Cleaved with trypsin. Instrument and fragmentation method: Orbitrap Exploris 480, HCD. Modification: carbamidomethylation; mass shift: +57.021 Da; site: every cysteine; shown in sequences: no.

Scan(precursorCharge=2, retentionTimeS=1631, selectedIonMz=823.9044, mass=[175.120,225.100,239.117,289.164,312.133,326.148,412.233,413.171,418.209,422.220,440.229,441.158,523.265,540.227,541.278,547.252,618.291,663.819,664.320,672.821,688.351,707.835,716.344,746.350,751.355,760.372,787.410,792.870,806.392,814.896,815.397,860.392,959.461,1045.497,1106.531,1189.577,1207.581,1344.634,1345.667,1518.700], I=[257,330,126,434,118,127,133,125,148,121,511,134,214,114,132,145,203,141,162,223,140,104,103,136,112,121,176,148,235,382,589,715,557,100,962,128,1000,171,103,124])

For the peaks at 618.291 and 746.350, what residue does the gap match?
The step is 128.059; glutamine (Q) has residue mass 128.059 and matches it.

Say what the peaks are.
* 175.120 = y1 +R
* 289.164 = y2 +N
* 418.209 = y3 +E
* 547.252 = y4 +E
* 618.291 = y5 +A
* 746.350 = y6 +Q
* 860.392 = y7 +N
* 959.461 = y8 +V
* 1106.531 = y9 +F
* 1207.581 = y10 +T
* 1344.634 = y11 +H
* 672.821 = y11++
* 716.344 = y12++ +S
* 1518.700 = y13 +S
* 440.229 = b4
* 541.278 = b5 +T
* 688.351 = b6 +F
* 787.410 = b7 +V
* 1189.577 = y10-H2O
* 663.819 = y11-H2O++
* 707.835 = y12-NH3++
* 422.220 = b4-H2O
* 523.265 = b5-H2O
* 412.233 = a4
* 814.896 = precursor-H2O++
* 815.397 = precursor-NH3++
* 225.100 = internal-SH
* 239.117 = internal-HT
* 312.133 = internal-SSH
* 326.148 = internal-SHT
* 664.320 = y11-H2O++ iso1

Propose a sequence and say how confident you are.
  KSSHTFVNQAEENR - firm, 99%